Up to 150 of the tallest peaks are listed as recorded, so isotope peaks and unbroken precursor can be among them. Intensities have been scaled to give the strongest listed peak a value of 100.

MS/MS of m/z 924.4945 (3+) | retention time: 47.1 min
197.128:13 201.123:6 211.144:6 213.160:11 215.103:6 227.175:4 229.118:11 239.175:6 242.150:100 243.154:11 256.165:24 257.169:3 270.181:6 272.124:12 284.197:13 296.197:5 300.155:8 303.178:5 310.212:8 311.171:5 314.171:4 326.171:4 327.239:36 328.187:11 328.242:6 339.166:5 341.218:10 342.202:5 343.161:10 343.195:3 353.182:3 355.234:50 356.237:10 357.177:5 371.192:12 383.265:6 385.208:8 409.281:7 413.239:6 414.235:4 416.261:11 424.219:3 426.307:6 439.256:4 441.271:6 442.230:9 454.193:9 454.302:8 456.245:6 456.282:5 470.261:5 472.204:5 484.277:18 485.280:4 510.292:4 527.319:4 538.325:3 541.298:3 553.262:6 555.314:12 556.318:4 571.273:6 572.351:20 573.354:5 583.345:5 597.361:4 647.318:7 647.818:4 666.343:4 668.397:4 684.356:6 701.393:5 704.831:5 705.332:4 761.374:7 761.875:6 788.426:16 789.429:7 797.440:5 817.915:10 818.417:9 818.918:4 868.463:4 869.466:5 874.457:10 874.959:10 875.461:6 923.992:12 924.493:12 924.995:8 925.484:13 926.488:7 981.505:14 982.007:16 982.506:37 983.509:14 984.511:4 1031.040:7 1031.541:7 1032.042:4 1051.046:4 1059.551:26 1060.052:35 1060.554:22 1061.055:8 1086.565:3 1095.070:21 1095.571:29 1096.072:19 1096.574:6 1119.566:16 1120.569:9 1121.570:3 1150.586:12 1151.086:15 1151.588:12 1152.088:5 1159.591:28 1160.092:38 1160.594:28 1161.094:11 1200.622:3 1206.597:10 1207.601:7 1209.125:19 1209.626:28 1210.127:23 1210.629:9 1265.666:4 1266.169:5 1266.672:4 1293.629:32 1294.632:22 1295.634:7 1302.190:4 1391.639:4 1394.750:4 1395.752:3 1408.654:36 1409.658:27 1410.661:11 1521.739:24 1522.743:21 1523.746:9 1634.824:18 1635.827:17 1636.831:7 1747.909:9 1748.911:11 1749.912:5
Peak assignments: y2 = 303.178, y3 = 416.261, y5 = 572.351, y6 = 701.393, y7 = 788.426, y9 = 982.506, y10 = 1119.566, y11 = 1206.597, y12 = 1293.629, y12(2+) = 647.318, y13 = 1408.654, y13(2+) = 704.831, y14 = 1521.739, y14(2+) = 761.374, y15 = 1634.824, y15(2+) = 817.915, y16 = 1747.909, y16(2+) = 874.457, y18(2+) = 981.505, y19(2+) = 1031.040, y20(2+) = 1059.551, y21(2+) = 1095.070, y22(2+) = 1159.591, y23(2+) = 1209.125, y24(2+) = 1265.666, b3 = 242.150, b4 = 355.234, b5 = 454.302, b6 = 583.345, y13-NH3 = 1391.639, y20-NH3(2+) = 1051.046, y22-H2O(2+) = 1150.586, y23-NH3(2+) = 1200.622, a4 = 327.239, a5 = 426.307, precursor(3+) = 924.493, int(VE-CO) = 201.123, int(LV) = 213.160, int(VD) = 215.103, int(LL) = 227.175, int(VE) = 229.118, int(AAL) = 256.165, int(GVL) = 270.181, int(GVD) = 272.124, int(ALV) = 284.197, int(VEA) = 300.155, int(VDV) = 314.171, int(DVL) = 328.187, int(VLQ) = 341.218, int(LVE) = 342.202, int(AGVD) = 343.161, int(VEAG) = 357.177, int(GVDV) = 371.192, int(ALVE) = 413.239, int(DVLL) = 441.271, b3 iso1 = 243.154, int(AAL) iso1 = 257.169, a4 iso1 = 328.242, b4 iso1 = 356.237, y5 iso1 = 573.354, y12(2+) iso1 = 647.818, y13(2+) iso1 = 705.332, y14(2+) iso1 = 761.875, y7 iso1 = 789.429, y15(2+) iso1 = 818.417, y15(2+) iso2 = 818.918, y16(2+) iso1 = 874.959, y16(2+) iso2 = 875.461, y18(2+) iso1 = 982.007, y9 iso1 = 983.509, y9 iso2 = 984.511, y19(2+) iso1 = 1031.541, y19(2+) iso2 = 1032.042, y20(2+) iso1 = 1060.052, y20(2+) iso2 = 1060.554, y20(2+) iso3 = 1061.055, y21(2+) iso1 = 1095.571, y21(2+) iso2 = 1096.072, y21(2+) iso3 = 1096.574, y10 iso1 = 1120.569, y10 iso2 = 1121.570, y22-H2O(2+) iso1 = 1151.086, y22-H2O(2+) iso2 = 1151.588, y22-H2O(2+) iso3 = 1152.088, y22(2+) iso1 = 1160.092, y22(2+) iso2 = 1160.594, y22(2+) iso3 = 1161.094, y11 iso1 = 1207.601, y23(2+) iso1 = 1209.626, y23(2+) iso2 = 1210.127, y23(2+) iso3 = 1210.629, y24(2+) iso1 = 1266.169, y24(2+) iso2 = 1266.672, y12 iso1 = 1294.632, y12 iso2 = 1295.634, y13 iso1 = 1409.658, y13 iso2 = 1410.661, y14 iso1 = 1522.743, y14 iso2 = 1523.746, y15 iso1 = 1635.827, y15 iso2 = 1636.831, y16 iso1 = 1748.911, y16 iso2 = 1749.912
Putative peptide: VAALVEAGVDVLLIDSSHGHSEGVLQR
Est. probability: 0.99
Monoisotopic mass: 2770.4614 Da
Error: +0.1 ppm
Intensity explained: 83%
Bonds covered: 20 of 26
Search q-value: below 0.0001
Protein: Inosine-5'-monophosphate dehydrogenase (guaB, B6EGZ5)
Organism: Aliivibrio salmonicida

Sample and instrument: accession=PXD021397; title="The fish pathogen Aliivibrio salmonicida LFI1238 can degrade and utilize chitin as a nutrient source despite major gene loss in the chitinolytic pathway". Biological source: Aliivibrio salmonicida LFI1238. Experimental condition: strain: LFI1238; medium: minimal medium with 1% beta-chitin as sole carbon source; time: mid-exponential phase. The proteins underwent trypsin digestion. Fragmentation was carried out by HCD, with Q Exactive as the instrument.